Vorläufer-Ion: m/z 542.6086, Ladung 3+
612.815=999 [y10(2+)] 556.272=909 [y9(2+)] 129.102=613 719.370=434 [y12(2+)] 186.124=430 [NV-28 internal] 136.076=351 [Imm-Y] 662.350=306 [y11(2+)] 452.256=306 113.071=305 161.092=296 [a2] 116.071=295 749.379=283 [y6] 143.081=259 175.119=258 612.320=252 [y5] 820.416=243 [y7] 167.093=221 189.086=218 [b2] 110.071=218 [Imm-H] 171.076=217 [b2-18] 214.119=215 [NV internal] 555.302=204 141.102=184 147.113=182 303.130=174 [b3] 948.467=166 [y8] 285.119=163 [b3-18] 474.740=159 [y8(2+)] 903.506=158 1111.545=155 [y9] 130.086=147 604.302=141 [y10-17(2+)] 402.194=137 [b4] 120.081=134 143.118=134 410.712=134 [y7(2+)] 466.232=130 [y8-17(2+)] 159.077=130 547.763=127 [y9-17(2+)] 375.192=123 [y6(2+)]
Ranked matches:
1. STNVIYQAHHVSRN	high
Modified residues: none; Formula: C69H108N24O22; Calculated monoisotopic mass: 1624.8070 Da; Bonds covered: 8 of 13; Source protein: 3'-phosphoadenosine 5'-phosphosulfate synthase 2 (PAPSS2, A0A3Q2HJZ9); Residues: 15-28; Taxon: Equus caballus; Precursor neutral mass: 1624.804 Da; Cleavage: one end was not made by the enzyme; Order taken from the database: S1-T2, H10-N14

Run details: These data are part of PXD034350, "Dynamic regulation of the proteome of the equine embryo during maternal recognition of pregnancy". Taxonomy: Equus caballus. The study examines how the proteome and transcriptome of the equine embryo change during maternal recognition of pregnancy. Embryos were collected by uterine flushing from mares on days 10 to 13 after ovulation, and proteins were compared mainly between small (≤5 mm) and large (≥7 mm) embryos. The digesting enzyme was trypsin. Tandem mass spectra were obtained on Q Exactive HF by means of HCD fragmentation.